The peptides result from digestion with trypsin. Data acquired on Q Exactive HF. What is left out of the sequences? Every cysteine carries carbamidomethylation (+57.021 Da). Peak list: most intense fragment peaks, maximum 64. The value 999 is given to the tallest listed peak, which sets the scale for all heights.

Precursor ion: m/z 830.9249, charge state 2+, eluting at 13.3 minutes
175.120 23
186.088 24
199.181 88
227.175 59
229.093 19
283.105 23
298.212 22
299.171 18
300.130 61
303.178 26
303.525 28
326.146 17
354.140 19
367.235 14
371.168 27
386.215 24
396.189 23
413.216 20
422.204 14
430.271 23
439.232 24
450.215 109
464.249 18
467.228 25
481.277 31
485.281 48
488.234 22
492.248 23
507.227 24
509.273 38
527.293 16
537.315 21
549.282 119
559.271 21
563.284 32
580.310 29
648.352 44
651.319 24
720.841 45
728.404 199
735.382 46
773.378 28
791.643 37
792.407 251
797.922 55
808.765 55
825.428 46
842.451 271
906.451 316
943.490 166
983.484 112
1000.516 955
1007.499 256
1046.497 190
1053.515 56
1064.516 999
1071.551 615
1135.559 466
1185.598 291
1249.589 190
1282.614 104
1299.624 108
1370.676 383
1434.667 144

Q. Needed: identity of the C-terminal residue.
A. That is arginine (R).

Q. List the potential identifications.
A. {"LIANNAGTNGSVVM[+15.9949]QR": "near certain"}

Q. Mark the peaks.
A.
ion	m/z
y10	1064.516
y10-CH4SO	1000.516
y11-CH4SO	1071.551
y11	1135.559
y14-CH4SO	1370.676
y8	906.451
y12-CH4SO	1185.598
y8-CH4SO	842.451
y9	1007.499
y7	792.407
y7-CH4SO	728.404
y10-H2O	1046.497
y12	1249.589
y14	1434.667
y4	549.282
y3	450.215
a2	199.181
int(ANN)	300.130
b2	227.175
y4-CH4SO	485.281
y6	735.382
y5	648.352
b5-NH3	509.273
b6-NH3	580.310
int(ANNA)	371.168
y2	303.178
int(AN)	186.088
y3-CH4SO	386.215
y1	175.120
b3	298.212
y11-H2O(2+)	559.271
int(IANN)	413.216
int(NN)	229.093
int(IAN)	299.171

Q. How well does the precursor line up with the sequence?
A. -0.6 ppm, based on a calculated m/z of 830.9254.

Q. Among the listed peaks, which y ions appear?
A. y1, y2, y3, y4, y5, y6, y7, y8, y9, y10, y11, y12 and y14.

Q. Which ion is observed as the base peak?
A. m/z 1064.516 is assigned as y10, that is, the last 10 residues (GTNGSVVMQR), charge 1+.